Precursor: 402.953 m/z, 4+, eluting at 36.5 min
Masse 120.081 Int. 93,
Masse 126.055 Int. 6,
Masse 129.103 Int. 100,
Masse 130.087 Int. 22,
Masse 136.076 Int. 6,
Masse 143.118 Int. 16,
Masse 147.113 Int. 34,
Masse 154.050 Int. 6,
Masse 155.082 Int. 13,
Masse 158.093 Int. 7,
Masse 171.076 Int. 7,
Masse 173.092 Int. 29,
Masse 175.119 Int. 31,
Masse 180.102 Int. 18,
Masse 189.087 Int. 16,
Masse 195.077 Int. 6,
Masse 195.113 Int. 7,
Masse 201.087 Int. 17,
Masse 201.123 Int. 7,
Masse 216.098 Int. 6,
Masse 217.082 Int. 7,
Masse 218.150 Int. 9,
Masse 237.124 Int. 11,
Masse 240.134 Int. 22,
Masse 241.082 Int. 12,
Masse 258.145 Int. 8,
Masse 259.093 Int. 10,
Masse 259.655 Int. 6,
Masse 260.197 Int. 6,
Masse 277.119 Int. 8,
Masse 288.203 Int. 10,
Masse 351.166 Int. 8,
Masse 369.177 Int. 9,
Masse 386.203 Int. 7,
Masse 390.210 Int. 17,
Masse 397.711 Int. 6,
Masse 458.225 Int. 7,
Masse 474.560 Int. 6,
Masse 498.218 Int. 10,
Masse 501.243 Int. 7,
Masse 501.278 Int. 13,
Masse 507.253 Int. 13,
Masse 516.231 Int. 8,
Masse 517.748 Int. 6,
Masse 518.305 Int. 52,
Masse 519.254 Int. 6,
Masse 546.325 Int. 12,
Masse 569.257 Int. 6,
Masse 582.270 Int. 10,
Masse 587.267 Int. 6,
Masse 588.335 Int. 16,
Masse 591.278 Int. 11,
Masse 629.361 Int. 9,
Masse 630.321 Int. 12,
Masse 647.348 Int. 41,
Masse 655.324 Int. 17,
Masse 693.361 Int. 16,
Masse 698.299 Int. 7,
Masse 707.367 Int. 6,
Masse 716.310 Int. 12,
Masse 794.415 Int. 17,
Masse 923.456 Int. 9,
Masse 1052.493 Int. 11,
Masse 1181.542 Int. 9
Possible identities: no confident match
Observed mass: 1607.783 Da

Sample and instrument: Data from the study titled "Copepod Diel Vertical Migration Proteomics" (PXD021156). Experimental condition: organism: Pleuromamma xiphias; material: whole body (single copepod); setting: open ocean, subtropical Atlantic, plankton tow. The peptides come from proteins digested with trypsin. Fragment spectra were generated by HCD and measured on Q Exactive.